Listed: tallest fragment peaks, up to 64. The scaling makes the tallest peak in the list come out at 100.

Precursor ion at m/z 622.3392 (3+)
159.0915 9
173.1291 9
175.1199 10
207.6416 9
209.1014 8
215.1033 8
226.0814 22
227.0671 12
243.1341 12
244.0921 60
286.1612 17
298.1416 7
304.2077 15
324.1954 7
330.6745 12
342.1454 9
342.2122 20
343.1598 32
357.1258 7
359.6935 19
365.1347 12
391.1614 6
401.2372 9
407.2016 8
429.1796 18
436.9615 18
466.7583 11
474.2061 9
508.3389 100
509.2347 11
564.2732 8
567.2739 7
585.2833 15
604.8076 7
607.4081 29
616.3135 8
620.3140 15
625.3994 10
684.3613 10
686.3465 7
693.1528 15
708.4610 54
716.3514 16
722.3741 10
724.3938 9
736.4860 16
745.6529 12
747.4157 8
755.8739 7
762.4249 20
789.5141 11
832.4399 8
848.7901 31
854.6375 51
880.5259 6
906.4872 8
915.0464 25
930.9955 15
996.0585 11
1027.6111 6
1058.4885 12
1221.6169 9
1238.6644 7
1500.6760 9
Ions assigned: y2 = 508.3389 | y3 = 607.4081 | y3^2 = 304.2077 | y4 = 708.4610 | b2 = 244.0921 | b3 = 343.1598 | b5 = 585.2833 | b6 = 684.3613 | b9 = 1058.4885 | y5-H2O = 789.5141 | b2-H2O = 226.0814 | b2-NH3 = 227.0671 | b5-H2O = 567.2739
Ranking:
1) DQVELVENMVTVGK[+304.2071] (0.99)
Monoisotopic mass: 1863.9937 Da
Mass error: +1.1 ppm
Species: Homo sapiens
Order not fixed by the main ion series: D1-Q2, E4-L5, E7-M9, G13-K14

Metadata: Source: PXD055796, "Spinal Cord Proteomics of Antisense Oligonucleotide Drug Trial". organism=Homo sapiens. Experimental condition: run type: fraction series; material: spinal cord tissue; extract: high-pH reversed-phase peptide fraction; fraction: 57. Cleaved with trypsin. The instrument was Orbitrap Astral, and the fragmentation method was HCD.